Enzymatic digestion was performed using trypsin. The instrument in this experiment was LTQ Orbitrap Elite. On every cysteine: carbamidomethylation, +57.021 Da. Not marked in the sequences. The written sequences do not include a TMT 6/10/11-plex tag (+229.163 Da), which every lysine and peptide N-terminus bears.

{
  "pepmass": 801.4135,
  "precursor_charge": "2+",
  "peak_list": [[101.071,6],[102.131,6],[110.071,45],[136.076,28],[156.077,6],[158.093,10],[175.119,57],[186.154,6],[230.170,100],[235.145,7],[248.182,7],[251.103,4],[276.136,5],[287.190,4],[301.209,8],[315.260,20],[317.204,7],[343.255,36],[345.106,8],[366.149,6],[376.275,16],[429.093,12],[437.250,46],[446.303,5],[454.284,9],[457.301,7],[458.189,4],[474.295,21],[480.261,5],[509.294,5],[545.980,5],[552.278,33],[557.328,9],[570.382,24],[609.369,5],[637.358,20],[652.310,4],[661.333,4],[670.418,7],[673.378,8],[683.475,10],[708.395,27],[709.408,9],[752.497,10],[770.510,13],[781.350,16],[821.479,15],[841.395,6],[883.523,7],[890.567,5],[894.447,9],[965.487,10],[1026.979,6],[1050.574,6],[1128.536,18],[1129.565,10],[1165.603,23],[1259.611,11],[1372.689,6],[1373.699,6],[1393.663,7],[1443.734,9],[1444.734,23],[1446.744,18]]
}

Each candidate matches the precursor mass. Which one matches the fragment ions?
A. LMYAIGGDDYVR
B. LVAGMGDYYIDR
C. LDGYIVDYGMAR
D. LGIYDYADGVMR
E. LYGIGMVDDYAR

Select A (LMYAIGGDDYVR). How many b and y ions match? 10 for A, 3 for B, 2 for C, 2 for D and 2 for E.

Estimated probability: 0.99
Ions assigned: {"imm(Y)": 136.076, "y1-NH3": 158.093, "y1": 175.119, "tag ion": 230.170, "a1": 315.260, "b1": 343.255, "int GGDD": 345.106, "int MYA": 366.149, "y3": 437.250, "a2": 446.303, "b2": 474.295, "y4": 552.278, "a3": 609.369, "b3": 637.358, "b4": 708.395, "y7": 781.350, "b5": 821.479, "y10": 1128.536}